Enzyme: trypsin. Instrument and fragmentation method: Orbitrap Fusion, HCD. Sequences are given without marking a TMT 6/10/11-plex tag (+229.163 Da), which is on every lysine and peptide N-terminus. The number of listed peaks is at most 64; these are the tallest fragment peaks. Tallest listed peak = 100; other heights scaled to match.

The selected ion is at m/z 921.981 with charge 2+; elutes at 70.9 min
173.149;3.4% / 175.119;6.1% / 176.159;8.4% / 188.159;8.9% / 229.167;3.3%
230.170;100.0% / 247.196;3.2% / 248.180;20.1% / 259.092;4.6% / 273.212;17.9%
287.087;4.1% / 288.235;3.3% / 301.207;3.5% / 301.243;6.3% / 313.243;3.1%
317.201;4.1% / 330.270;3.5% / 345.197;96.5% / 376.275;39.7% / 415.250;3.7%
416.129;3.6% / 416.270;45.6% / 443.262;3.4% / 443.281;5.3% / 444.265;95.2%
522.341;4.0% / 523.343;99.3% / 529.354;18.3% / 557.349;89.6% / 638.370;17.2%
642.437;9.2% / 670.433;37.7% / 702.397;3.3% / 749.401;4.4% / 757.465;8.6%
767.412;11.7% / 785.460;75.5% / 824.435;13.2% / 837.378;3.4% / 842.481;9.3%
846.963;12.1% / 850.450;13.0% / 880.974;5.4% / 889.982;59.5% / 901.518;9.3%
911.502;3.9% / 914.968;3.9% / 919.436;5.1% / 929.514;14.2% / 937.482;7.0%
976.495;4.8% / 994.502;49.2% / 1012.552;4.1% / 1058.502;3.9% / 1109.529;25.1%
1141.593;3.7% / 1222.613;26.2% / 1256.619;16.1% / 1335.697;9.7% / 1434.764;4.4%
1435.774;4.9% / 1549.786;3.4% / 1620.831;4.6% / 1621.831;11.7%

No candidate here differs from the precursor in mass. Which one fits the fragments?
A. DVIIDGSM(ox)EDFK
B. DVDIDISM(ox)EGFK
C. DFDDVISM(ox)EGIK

The answer is DVIIDGSM(ox)EDFK, option A.

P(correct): 99%
Peaks accounted for: 376.275: y1 +K; 523.343: y2 +F; 638.370: y3 +D; 767.412: y4 +E; 1058.502: y7 +GSM(ox); 345.197: b1 +D; 444.265: b2 +V; 557.349: b3 +I; 670.433: b4 +I; 785.460: b5 +D; 842.481: b6 +G; 929.514: b7 +S; 749.401: y4-H2O; 850.450: y5-CH4SO; 937.482: y6-CH4SO; 994.502: y7-CH4SO; 1109.529: y8-CH4SO; 1222.613: y9-CH4SO; 1335.697: y10-CH4SO; 1434.764: y11-CH4SO; 911.502: b7-H2O; 1012.552: b8-CH4SO; 1141.593: b9-CH4SO; 1256.619: b10-CH4SO; 317.201: a1; 416.270: a2; 529.354: a3; 642.437: a4; 757.465: a5; 901.518: a7; 889.982: prec-CH4SO^2; 230.170: cleaved tag; 1435.774: y11-CH4SO+i